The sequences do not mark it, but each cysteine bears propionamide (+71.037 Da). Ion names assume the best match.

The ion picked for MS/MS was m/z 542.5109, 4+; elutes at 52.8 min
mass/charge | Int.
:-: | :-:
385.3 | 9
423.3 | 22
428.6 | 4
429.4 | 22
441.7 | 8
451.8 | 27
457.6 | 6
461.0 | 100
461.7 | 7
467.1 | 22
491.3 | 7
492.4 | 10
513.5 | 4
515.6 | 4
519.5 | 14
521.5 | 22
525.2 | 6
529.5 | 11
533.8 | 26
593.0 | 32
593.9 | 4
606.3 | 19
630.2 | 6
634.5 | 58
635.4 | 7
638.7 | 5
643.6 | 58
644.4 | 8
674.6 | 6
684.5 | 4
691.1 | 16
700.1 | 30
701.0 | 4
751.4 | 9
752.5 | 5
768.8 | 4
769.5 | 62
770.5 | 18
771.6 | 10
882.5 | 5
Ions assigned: 385.3 y6++ | 429.4 b12+++ | 441.7 y7++ | 467.1 b13+++ | 491.3 y4 | 492.4 y8++ | 519.5 b10++ | 521.5 b14+++ | 593.0 b11++ | 606.3 y5 | 634.5 b12-H2O++ | 643.6 b12++ | 691.1 b13-H2O++ | 700.1 b13++ | 751.4 y6-H2O | 769.5 y6 | 770.5 y6 isotope | 882.5 y7
Call: VHGHFGSAPFFTIYDTENK [99%]
Modified residues: none
Chemical formula: C101H139N25O29
Calculated mass: 2166.0171 Da
Backbone bonds with an ion: 6 of 18
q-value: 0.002

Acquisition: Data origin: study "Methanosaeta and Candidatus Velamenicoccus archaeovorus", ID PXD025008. Conditions of this sample: run type: fraction series; organism: Methanosaeta and Candidatus Velamenicoccus archaeovorus (enrichment culture); material: cells; medium: methanogenic medium with limonene as carbon source; extract: 10 000 S pellet (10kS cells); fraction: gel slice 10. The proteins underwent trypsin digestion. Precursors were fragmented using CID; instrument: LTQ Orbitrap Velos. Expect fragment mass errors of up to 0.5 m/z.